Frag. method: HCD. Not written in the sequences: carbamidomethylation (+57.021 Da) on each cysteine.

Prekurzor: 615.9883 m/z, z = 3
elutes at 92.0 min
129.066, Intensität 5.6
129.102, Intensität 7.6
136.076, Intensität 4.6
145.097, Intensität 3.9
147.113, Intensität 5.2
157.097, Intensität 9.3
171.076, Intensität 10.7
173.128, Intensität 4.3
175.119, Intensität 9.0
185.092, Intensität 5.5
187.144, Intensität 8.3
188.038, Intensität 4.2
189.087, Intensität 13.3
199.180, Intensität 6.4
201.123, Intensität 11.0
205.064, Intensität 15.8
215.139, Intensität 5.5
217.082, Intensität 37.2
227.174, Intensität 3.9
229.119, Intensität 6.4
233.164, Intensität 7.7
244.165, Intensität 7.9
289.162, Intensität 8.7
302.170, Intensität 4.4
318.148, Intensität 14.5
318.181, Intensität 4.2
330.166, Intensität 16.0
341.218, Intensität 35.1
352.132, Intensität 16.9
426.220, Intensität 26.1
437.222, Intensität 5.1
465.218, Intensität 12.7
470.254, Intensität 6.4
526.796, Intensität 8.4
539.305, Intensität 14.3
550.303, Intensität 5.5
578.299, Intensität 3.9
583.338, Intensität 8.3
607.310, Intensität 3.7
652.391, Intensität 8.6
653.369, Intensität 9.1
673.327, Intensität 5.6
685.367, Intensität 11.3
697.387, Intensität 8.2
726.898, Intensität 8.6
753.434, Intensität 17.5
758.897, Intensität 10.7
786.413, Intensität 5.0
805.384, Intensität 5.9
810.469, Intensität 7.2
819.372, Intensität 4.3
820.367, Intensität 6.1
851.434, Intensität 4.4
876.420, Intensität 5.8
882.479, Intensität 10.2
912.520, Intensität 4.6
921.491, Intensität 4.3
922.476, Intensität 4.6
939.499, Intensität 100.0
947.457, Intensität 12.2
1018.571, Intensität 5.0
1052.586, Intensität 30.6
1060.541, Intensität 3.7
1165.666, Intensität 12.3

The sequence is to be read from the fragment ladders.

The precursor ion at m/z 615.9883 carries charge 3+, so its neutral mass is 1844.943 Da.

The y ladder begins at 19.018 (water plus a proton) and is read from the C-terminus:
y1 175.119: +156.101 = R
y2 289.162: +114.043 = N
y3 426.220: +137.058 = H
y4 539.305: +113.085 = L/I
y5 652.391: +113.086 = L/I
y6 753.434: +101.043 = T
y7 882.479: +129.045 = E
y8 939.499: +57.020 = G
y9 1052.586: +113.087 = L/I
y10 1165.666: +113.080 = L/I
Subtracting the last y ion from MH+: 680.28 = an unread stretch

b series | from N-terminus | start H+ (1.007):
b2 217.082: +216.075 = a mass that would fit D + T, or E + S
b3 330.166: +113.084 = L/I

Joining the ladders at b 330.166 and y 1165.666: 351.13 = an unread stretch

Together the steps give [216.075]L[351.13]LLGETLLHNR, with each open stretch written as its mass. Any L could be I.

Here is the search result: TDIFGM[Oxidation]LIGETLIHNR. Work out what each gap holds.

Gap 216.075 -> TD (216.075)
Gap 351.13 -> FGM[Oxidation] (351.125)
Whole peptide: calculated 1844.945 Da, measured 1844.943.

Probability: 0.99
What each peak is:
- 939.50: y8+
- 217.08: b2+
- 1052.59: y9+
- 426.22: y3+
- 753.43: y6+
- 352.13: internal-FGM[Oxidation]
- 330.17: b3+
- 205.06: internal-GM[Oxidation]
- 318.15: internal-GM[Oxidation]L
- 539.31: y4+
- 189.09: a2+
- 465.22: internal-IFGM[Oxidation]
- 1165.67: y10+
- 685.37: y12++
- 201.12: internal-DI-CO
- 758.90: y13++
- 882.48: y7+
- 653.37: y12-CH4SO++
- 175.12: y1+
- 289.16: y2+
- 726.90: y13-CH4SO++
- 652.39: y5+
- 526.80: y9++
- 187.14: internal-TL-CO
- 583.34: y10++
- 470.25: y8++
- 199.18: internal-LI-CO
- 229.12: internal-DI
- 215.14: internal-TL
- 922.48: y8-NH3+
- 302.17: a3+
- 921.49: y8-H2O+
- 318.18: y5-NH3++
- 227.17: internal-LI